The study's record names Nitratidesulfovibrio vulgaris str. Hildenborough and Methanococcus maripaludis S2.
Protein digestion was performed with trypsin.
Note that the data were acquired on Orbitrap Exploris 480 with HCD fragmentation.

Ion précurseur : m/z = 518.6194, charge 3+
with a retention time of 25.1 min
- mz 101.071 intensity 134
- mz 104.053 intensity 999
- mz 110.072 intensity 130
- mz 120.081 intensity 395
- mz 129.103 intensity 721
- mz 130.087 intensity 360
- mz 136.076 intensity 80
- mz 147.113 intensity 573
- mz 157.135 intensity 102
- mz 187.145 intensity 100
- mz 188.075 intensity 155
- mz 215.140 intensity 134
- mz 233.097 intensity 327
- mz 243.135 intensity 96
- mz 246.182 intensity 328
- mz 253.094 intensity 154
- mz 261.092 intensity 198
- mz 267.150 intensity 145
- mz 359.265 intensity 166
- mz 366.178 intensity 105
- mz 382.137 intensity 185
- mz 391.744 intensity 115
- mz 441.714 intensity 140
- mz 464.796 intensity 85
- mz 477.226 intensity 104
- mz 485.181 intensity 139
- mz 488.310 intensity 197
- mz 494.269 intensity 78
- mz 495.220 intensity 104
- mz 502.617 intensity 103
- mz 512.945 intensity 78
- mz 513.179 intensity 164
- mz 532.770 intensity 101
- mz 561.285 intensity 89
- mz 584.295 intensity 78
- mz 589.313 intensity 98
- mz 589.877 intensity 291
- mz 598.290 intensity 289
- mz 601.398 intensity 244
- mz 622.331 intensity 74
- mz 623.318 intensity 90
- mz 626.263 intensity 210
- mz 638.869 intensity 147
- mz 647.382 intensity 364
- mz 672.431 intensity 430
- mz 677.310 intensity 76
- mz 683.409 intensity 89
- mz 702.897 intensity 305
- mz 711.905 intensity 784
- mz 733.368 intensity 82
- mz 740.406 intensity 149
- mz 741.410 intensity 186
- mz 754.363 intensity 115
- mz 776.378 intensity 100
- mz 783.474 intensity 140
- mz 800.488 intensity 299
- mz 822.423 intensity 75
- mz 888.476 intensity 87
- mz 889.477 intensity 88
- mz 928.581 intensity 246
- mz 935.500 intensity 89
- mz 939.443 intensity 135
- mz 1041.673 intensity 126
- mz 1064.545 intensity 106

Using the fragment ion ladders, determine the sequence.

Precursor m/z 518.6194 at 3+ works out to 1552.836 Da neutral mass.

Starting from water plus a proton (19.018), the y series reads from the C-terminus:
y1 147.113: +128.095 = K
y2 246.182: +99.069 = V
y3 359.265: +113.083 = L/I
y4 488.310: +129.045 = E
y5 601.398: +113.088 = L/I
y6 672.431: +71.033 = A
y7 800.488: +128.057 = Q
y8 928.581: +128.093 = K
y9 1041.673: +113.092 = L/I
Step from the final y ion to the whole peptide (MH+): 512.17 = a stretch of undetermined residues

The b-ion series, read from the N-terminus, with a start of 1.007 (one proton):
b2 261.092: +260.085 = perhaps E + M (order unknown)
b4 513.179: +252.087 = perhaps D + H (order unknown)
b5 626.263: +113.084 = L/I
b6 754.363: +128.100 = K

These steps get as far as [gap 260.085][gap 252.087]LKQALELVK, leaving the gaps open. Mass does not tell L from I, so L stands for either.

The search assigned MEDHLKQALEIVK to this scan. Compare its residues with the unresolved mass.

- ME: calculated 260.083, observed 260.085
- DH: calculated 252.086, observed 252.087
Its calculated mass is 1552.828 Da, and the precursor gives 1552.836.

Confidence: 99%
Assignments: immonium Q = 101.07, immonium M = 104.05, immonium H = 110.07, y1-H2O = 129.10, y1-NH3 = 130.09, y1 = 147.11, int LE-CO = 215.14, a2 = 233.10, int LE = 243.14, y2 = 246.18, int DH = 253.09, b2 = 261.09, y3 = 359.27, int DHL = 366.18, int EDH = 382.14, y7-H2O++ = 391.74, b7++ = 441.71, y8++ = 464.80, b8++ = 477.23, a4 = 485.18, y4 = 488.31, int EDHL = 495.22, precursor-NH3+++ = 512.95, b4 = 513.18, y10++ = 589.88, b10++ = 598.29, y5 = 601.40, b5 = 626.26, y11-NH3++ = 638.87, y11++ = 647.38, y6 = 672.43, y12-H2O++ = 702.90, y12++ = 711.91, b6 = 754.36, y7-NH3 = 783.47, y7 = 800.49, y8 = 928.58, y9 = 1041.67